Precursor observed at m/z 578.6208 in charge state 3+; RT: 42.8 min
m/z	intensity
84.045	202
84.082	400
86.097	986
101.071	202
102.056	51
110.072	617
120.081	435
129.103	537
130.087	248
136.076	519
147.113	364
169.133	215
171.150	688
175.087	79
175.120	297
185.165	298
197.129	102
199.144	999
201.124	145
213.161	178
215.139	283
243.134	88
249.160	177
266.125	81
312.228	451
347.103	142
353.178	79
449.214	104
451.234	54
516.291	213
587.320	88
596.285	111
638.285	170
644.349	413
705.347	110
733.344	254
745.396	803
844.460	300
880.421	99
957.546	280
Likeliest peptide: RYEFHPVC[Carbamidomethyl]ADLQAK - highly likely
Modified residues: carbamidomethylation on C8; Formula: C77H116N22O22S; Monoisotopic mass: 1732.8355 Da; Mass error: +2.9 ppm; Matched intensity: 47%; Cleavages seen: 5 of 13; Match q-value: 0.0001; Source protein: Coiled-coil-helix-coiled-coil-helix domain containing 3 (CHCHD3, A0ABI7WKS1); Location: 181-194; Residues whose order the peaks leave open: R1-E3, P6-D10, L11-A13
Peak annotations: 84.045 immonium E-18, 84.082 immonium K-17, 86.097 immonium L/I, 101.071 immonium Q, 102.056 immonium E, 110.072 immonium H, 120.081 immonium F, 129.103 y1-18, 130.087 y1-17, 136.076 immonium Y, 147.113 y1, 201.124 y2-17, 347.103 internal C[Carbamidomethyl]AD, 449.214 b3, 596.285 b4, 638.285 b10(2+), 705.347 a5, 733.344 b5
Likely interfering peptide: VVLVTGAGGGLGR/2 at m/z 578.35, with 175.120 y1, 199.144 b2, 312.228 b3, 516.291 y6, 644.349 y8, 745.396 y9, 957.546 y11

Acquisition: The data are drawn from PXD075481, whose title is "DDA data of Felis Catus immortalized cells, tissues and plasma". Taxonomy: Felis catus. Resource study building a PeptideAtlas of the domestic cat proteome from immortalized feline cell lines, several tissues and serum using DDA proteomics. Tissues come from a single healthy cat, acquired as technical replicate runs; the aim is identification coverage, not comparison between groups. Recorded for this sample: material: brain tissue; health: healthy. enzyme=trypsin. These are HCD spectra acquired on Q Exactive HF.